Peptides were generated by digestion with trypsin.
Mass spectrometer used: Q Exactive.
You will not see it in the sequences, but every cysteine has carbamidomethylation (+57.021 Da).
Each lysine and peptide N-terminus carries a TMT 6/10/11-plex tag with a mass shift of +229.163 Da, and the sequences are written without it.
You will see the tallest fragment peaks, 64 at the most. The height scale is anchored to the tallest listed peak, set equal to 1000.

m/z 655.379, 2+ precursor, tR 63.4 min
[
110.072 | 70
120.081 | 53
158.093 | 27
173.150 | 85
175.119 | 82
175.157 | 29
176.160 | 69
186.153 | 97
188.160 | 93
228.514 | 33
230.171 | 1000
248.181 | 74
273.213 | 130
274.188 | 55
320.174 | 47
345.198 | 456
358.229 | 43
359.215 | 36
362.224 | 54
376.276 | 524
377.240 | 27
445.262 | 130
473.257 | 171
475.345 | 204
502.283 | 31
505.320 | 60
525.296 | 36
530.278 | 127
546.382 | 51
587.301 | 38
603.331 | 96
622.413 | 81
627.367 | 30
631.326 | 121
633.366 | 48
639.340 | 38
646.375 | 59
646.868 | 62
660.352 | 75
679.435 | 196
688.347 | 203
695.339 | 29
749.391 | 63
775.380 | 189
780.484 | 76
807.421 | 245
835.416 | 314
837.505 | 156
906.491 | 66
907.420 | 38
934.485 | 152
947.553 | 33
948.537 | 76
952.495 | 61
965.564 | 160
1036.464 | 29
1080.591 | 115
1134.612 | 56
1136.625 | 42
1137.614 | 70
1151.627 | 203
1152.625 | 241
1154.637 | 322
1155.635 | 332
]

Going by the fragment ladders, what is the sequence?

The 2+ precursor ion, m/z 655.379, has neutral mass 1308.743 Da.

We read the y series from the C-terminus, starting from water plus a proton (19.018):
y1 376.276: +357.258 = K(+229.16)
y2 475.345: +99.069 = V
y3 622.413: +147.068 = F
y4 679.435: +57.022 = G
y5 780.484: +101.049 = T
y6 837.505: +57.021 = G
y7 965.564: +128.059 = Q
Delta mass, final y ion to intact peptide (MH+): 344.19 = D with the terminal +229.16

Reading the b ions from the N-terminus, with a proton (1.007) as the start:
b1 345.198: +344.191 = D with the terminal +229.16
b2 473.257: +128.059 = Q
b3 530.278: +57.021 = G
b4 631.326: +101.048 = T
b5 688.347: +57.021 = G
b6 835.416: +147.069 = F
b7 934.485: +99.069 = V
MH+ minus water minus the last b ion: 357.26 = K(+229.16)

The match is DQGTGFVK (calculated mass 1308.744 Da).

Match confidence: 0.99
Explained peaks: intact tag 230.171, y1 376.276, b1 345.198, b6 835.416, a6 807.421, y2 475.345, b5 688.347, y4 679.435, b2 473.257, y7 965.564, y6 837.505, b7 934.485, a2 445.262, b3 530.278, b4 631.326, a4 603.331, y3 622.413, y7-17 948.537, y5 780.484, a5 660.352, a7 906.491, precursor-17^2 646.868, precursor-18^2 646.375, immonium F 120.081, y7-18 947.553, a3 502.283